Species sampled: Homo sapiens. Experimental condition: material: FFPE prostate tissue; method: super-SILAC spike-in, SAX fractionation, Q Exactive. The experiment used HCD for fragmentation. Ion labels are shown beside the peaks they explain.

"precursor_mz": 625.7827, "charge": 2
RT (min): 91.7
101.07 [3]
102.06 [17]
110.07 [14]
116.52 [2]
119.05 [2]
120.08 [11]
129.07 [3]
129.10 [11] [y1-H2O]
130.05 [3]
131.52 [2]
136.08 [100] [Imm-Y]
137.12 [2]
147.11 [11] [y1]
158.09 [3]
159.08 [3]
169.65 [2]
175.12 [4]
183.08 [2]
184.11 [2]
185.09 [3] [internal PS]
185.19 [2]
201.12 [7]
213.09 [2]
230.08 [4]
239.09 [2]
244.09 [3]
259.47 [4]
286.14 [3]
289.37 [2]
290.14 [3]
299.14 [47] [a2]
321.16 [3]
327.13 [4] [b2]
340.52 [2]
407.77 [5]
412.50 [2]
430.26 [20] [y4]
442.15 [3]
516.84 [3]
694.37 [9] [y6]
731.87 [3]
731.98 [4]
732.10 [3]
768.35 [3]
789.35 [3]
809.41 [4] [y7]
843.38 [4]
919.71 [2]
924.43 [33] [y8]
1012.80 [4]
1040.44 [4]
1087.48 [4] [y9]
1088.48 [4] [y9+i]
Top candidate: YYDDTYPSVK
Estimated confidence: high
Runners-up: YYDN[+0.9840]KYIDR - very low
Mods: none
Formula: C58H79N11O20
Stretches of unproven order: T5-Y6, P7-V9